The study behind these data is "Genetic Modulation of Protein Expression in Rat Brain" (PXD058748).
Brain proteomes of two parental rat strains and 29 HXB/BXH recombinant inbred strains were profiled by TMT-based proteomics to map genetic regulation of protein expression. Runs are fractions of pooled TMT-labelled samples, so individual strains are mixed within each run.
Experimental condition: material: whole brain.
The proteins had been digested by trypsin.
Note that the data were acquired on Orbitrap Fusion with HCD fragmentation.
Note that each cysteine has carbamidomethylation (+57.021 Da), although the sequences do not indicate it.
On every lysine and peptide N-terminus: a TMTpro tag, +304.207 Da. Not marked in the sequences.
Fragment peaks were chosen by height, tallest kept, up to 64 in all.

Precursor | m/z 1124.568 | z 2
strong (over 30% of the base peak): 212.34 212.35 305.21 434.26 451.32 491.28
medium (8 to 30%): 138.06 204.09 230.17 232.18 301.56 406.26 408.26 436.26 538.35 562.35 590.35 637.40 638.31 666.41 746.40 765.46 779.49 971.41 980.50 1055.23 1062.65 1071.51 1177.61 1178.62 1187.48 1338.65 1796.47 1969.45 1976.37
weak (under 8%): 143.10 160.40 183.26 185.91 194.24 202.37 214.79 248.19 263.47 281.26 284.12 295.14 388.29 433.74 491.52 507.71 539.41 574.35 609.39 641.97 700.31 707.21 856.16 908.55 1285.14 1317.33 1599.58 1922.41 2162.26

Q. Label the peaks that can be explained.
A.
- y1 +K, 451.32
- y2 +W, 637.40
- y3 +Q, 765.46
- y7, 1177.61
- b1 +E, 434.26
- b2 +G, 491.28
- b3 +V, 590.35
- b7, 1071.51
- b5-H2O, 746.40
- a1, 406.26
- a3, 562.35
- int PEG, 284.12
- whole tag, 305.21

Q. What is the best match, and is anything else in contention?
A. EGVSSFCPEGEQWK
ID confidence: confident

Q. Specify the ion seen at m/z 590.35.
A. Identity of m/z 590.35: b3 - the first 3 residues (EGV), charge 1+.

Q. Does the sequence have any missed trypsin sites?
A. No site was missed.

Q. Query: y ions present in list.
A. y1, y2, y3 and y7.